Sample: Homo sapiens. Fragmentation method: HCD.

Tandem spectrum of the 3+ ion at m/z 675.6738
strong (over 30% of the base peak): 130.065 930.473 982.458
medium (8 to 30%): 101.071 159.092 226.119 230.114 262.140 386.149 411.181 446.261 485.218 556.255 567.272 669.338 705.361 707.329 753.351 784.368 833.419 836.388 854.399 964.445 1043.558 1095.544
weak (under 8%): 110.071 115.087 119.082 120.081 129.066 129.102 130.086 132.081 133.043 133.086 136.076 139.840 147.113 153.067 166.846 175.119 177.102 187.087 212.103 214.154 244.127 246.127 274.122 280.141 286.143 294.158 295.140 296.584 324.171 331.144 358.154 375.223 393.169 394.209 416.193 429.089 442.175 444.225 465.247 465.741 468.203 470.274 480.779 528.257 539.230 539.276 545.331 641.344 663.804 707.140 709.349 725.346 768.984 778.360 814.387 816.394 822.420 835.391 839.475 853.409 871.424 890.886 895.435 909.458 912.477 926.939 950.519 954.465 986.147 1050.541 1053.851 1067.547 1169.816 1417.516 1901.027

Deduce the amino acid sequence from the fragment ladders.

The precursor is at m/z 675.6738, its charge is 3+, and its neutral mass is 2024.000 Da.

y fragments, read from the C-terminus, starting with one water and one proton (19.018):
y1 147.113: +128.095 = K
y2 262.140: +115.027 = D
y3 375.223: +113.083 = L/I
y4 446.261: +71.038 = A
y5 545.331: +99.070 = V
y6 705.361: +160.030 = C(+57.02)
y7 833.419: +128.058 = Q
y8 930.473: +97.054 = P
y9 1043.558: +113.085 = L/I
Subtract the last y ion from the whole peptide (MH+): 981.45 = unidentified residues

b series read N-terminus first; origin at a proton (1.007):
b2 274.122: +273.115 = a gap that fits C(+57.02) + L/I, or S + W (order open)
b3 411.181: +137.059 = H
b4 468.203: +57.022 = G
b5 567.272: +99.069 = V
b6 753.351: +186.079 = W
b7 854.399: +101.048 = T
b8 982.458: +128.059 = Q
b9 1095.544: +113.086 = L/I

So far the sequence reads [273.115 Da]HGVWTQLPQC(cam)VALDK, with masses in place of the unread parts. L is written for L/I.

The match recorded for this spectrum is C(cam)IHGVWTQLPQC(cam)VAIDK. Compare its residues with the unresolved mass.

273.115 = C(cam)I (calculated 273.115)
The whole peptide comes to 2023.997 Da, against 2024.000 measured.

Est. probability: 99%
Peak identities:
y1 +K	147.113
y2 +D	262.140
y3 +I	375.223
y4 +A	446.261
y5 +V	545.331
y6 +C(cam)	705.361
y7 +Q	833.419
y8 +P	930.473
y8²⁺	465.741
y9 +L	1043.558
b2 +C(cam)I	274.122
b3 +H	411.181
b4 +G	468.203
b5 +V	567.272
b6 +W	753.351
b7 +T	854.399
b8 +Q	982.458
b9 +L	1095.544
y1-H2O	129.102
y1-NH3	130.086
y2-H2O	244.127
y7-NH3	816.394
b3-H2O	393.169
b7-H2O	836.388
b8-H2O	964.445
a1	133.043
a2	246.127
a5	539.276
a8	954.465
a9	1067.547
internal TQ-H2O	212.103
internal PQ	226.119
internal TQ	230.114
internal HGV	294.158
internal C(cam)VA	331.144
internal PQC(cam)	386.149
internal WTQ	416.193
internal GVWT	444.225
internal PQC(cam)V	485.218
internal PQC(cam)VA	556.255
internal PQC(cam)VAI	669.338
imm(Q)	101.071
imm(H)	110.071
imm(W)	159.092